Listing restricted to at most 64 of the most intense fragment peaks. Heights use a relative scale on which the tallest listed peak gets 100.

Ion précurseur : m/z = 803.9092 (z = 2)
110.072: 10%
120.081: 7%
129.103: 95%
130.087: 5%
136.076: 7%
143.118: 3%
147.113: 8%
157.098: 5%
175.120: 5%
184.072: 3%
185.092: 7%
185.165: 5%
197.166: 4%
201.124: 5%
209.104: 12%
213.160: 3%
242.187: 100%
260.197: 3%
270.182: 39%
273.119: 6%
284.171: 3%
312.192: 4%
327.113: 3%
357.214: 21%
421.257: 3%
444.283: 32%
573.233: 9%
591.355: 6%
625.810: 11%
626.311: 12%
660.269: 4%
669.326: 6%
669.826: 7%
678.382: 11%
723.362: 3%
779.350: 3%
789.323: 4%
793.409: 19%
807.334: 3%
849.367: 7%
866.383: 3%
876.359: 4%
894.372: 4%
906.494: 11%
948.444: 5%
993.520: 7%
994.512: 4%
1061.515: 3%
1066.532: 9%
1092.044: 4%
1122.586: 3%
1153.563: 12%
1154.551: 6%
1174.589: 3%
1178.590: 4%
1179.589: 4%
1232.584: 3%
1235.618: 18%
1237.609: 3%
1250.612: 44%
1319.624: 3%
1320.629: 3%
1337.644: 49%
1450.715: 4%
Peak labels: y1 = 147.113; y2 = 260.197; y4 = 444.283; y5 = 591.355; y6 = 678.382; y7 = 793.409; y8 = 906.494; y9 = 1066.532; y10 = 1153.563; y11 = 1250.612; y11^2+ = 625.810; y12 = 1337.644; y12^2+ = 669.326; b1 = 157.098; b2 = 270.182; b3 = 357.214; y1-17 = 130.087; y12-18 = 1319.624; y12-17 = 1320.629; a1 = 129.103; a2 = 242.187; int(SP) = 185.092; int(LS) = 201.124; int(PSC(+57.02)LD) = 573.233; int(PSC(+57.02)LDS) = 660.269; immonium F = 120.081; y11^2+ 13C = 626.311; y12^2+ 13C = 669.826
Rank 1: (+57.02)-VLSPSC(+57.02)LDSFPSLK (prob. 0.80)
Neutral mass: 1605.804 Da

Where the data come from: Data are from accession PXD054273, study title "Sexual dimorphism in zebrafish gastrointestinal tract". Sample organism: Danio rerio. The sample: material: gastrointestinal tract. Digestion: trypsin. The mass spectrometer used was Q Exactive HF, with HCD as the fragmentation method.